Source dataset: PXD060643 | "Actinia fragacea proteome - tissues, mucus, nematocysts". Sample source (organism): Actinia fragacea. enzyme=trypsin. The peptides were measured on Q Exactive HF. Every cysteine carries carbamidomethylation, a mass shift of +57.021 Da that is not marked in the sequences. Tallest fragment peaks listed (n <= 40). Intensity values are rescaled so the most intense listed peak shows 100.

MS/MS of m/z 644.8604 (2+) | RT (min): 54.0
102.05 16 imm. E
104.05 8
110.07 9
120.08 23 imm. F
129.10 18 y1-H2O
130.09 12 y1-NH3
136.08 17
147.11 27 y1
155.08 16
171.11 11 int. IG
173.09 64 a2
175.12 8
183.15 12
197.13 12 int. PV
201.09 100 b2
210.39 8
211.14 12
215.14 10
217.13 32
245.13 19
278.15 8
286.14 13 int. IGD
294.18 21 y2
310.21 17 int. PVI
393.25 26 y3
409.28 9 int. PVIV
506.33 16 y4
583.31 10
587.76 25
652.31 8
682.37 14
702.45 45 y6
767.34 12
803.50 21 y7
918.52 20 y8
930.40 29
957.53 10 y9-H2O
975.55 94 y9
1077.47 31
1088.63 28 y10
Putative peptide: AEIGDTPVIVFK
Assignment confidence: 0.99
Formula: C60H97N13O18 | Monoisotopic mass: 1287.7075 Da | Precursor error: -0.9 ppm | Share of listed intensity explained: 68% | Cleavages seen: 9 of 11 | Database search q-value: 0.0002 | Protein: T-complex protein 1 subunit theta (LOC116290694, A0A6P8HB09) | Neutral mass: 1287.706 Da | Termini: one end was not made by the enzyme | Residues the ladder does not order: A1-E2, P7-V8